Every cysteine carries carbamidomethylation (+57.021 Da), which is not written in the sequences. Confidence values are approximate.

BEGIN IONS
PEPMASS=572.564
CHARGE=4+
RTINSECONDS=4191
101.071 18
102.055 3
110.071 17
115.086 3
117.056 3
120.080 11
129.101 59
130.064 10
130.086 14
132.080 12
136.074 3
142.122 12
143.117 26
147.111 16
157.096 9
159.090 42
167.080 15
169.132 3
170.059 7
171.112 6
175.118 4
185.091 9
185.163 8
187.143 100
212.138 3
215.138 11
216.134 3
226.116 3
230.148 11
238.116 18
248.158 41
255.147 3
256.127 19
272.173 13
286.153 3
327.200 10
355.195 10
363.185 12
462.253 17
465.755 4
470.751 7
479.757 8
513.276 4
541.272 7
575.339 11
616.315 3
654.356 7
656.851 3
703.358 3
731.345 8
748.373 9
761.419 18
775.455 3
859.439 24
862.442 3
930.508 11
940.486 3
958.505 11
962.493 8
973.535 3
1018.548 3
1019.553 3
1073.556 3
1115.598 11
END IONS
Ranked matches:
#1 TLGGIREMSKVPSAVWIVDTK	0.99
Mods: none | Elemental formula: C102H171N27O30S | Theoretical neutral mass: 2286.2406 Da | Cleavages seen: 10 of 20 | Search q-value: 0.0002 | Protein's organism: Streptomyces coelicolor | Residues whose order the peaks leave open: T1-L2, G3-K10, S13-V15
Fragment assignments: immonium E (102.055) | y1-H2O (129.101) | y1-NH3 (130.086) | internal LG-CO (143.117) | y1 (147.111) | internal PS-CO (157.096) | immonium W (159.090) | internal PS-H2O (167.080) | internal LG (171.112) | internal PS (185.091) | a2 (187.143) | b2 (215.138) | internal SK (216.134) | y2-H2O (230.148) | internal PSA-H2O (238.116) | y2 (248.158) | internal PSA (256.127) | internal VW (286.153) | b7-H2O^2 (355.195) | y3 (363.185) | y4 (462.253) | internal PSAVW (541.272) | y5 (575.339) | internal PSAVWI (654.356) | y6 (761.419) | y9 (1018.548) | y9+i (1019.553) | b10 (1073.556) | y10 (1115.598)

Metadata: Species of origin: Streptomyces coelicolor A3(2). Sample conditions: strain: A3(2); material: 70S ribosome fraction; genotype: wild type; treatment: untreated. enzyme=trypsin. MS instrument: Q Exactive | fragmentation: HCD.